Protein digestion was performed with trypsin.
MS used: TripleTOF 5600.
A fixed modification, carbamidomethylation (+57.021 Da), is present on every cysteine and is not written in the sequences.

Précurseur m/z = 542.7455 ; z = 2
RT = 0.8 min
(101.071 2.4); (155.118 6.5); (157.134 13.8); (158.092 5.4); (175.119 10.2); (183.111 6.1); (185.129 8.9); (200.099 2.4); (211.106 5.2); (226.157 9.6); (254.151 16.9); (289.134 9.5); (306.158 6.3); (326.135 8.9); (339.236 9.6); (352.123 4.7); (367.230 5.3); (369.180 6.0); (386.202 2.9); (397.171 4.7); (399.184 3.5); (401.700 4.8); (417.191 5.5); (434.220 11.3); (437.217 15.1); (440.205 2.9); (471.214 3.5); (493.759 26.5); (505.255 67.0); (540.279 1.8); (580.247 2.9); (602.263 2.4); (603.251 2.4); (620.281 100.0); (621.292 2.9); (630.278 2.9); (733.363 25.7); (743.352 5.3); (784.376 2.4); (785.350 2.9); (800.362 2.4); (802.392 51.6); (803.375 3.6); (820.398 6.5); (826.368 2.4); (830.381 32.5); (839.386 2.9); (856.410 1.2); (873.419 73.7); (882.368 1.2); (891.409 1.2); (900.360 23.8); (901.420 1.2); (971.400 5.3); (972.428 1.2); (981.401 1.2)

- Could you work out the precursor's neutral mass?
  1083.476 Da, found by subtracting 1.00728 from the m/z and multiplying the difference by 2.

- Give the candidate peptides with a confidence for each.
  IAS(ph)IDAQMR
Confidence in the match: near certain, 99%

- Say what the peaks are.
  101.071 = Q immonium | 157.134 = a2 | 158.092 = y1-NH3 | 175.119 = y1 | 185.129 = b2 | 254.151 = b3-H3PO4 | 289.134 = y2-NH3 | 306.158 = y2 | 352.123 = b3 | 367.230 = b4-H3PO4 | 401.700 = y7-H3PO4++ | 417.191 = y3-NH3 | 434.220 = y3 | 437.217 = y8-H3PO4++ | 493.759 = precursor-H3PO4++ | 505.255 = y4 | 580.247 = b5 | 602.263 = y5-H2O | 603.251 = y5-NH3 | 620.281 = y5 | 733.363 = y6 | 802.392 = y7-H3PO4 | 873.419 = y8-H3PO4 | 882.368 = y7-H2O | 900.360 = y7 | 971.400 = y8